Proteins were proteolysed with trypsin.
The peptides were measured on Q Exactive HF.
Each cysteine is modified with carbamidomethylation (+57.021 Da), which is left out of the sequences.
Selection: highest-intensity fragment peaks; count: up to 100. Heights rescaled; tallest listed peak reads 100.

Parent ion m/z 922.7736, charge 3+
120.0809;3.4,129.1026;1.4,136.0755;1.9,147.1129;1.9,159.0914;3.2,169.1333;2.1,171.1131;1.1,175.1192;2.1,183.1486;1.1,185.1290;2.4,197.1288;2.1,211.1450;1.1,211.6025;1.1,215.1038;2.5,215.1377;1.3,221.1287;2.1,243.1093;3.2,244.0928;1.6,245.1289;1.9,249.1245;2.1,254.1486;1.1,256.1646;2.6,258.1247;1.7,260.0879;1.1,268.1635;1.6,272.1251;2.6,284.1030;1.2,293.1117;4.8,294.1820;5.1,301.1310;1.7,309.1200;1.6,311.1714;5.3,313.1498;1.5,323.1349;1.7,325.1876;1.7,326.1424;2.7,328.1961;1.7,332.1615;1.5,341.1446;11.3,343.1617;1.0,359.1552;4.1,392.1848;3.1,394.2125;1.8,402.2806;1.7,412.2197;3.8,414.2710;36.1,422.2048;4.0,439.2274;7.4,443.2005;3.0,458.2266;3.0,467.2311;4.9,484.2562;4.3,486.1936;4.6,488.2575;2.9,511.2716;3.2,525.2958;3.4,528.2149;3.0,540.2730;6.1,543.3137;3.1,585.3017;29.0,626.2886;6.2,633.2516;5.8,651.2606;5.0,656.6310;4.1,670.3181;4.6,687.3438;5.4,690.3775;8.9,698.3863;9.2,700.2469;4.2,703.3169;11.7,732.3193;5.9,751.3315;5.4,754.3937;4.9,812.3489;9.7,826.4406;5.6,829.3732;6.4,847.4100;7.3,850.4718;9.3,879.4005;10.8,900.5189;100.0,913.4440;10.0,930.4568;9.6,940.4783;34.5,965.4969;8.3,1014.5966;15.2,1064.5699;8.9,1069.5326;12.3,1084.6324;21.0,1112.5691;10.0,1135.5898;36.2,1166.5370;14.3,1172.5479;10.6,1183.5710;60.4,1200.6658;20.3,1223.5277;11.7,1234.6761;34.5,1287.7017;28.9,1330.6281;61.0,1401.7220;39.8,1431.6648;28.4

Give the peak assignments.
147.1129: y1 +K | 294.1820: y2 +F | 484.2562: y3 +W[+3.9949] | 585.3017: y4 +T | 698.3863: y5 +I | 826.4406: y6 +Q | 940.4783: y7 +N | 1069.5326: y8 +E | 1183.5710: y9 +N | 1330.6281: y10 +F | 1431.6648: y11 +T | 215.1038: b2 +VD | 272.1251: b3 +G | 359.1552: b4 +S | 458.2266: b5 +V | 129.1026: y1-H2O | 467.2311: y3-NH3 | 1166.5370: y9-NH3 | 341.1446: b4-H2O | 732.3193: b7-H2O | 879.4005: b8-H2O | 260.0879: int. DGS | 311.1714: int. PVN | 439.2274: int. PVNQ | 486.1936: int. NENQ | 540.2730: int. PVNQT | 687.3438: int. PVNQTF | 120.0809: imm. F | 136.0755: imm. Y | 159.0914: imm. W

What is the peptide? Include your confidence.
VDGSVYEFPVNQTFNENQITW[+3.9949]FK
How sure: 90%
Not ruled out: none in contention

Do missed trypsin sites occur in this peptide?
No site was missed.

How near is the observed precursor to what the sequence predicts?
By calculation the m/z is 922.7730, which means an error of +0.6 ppm.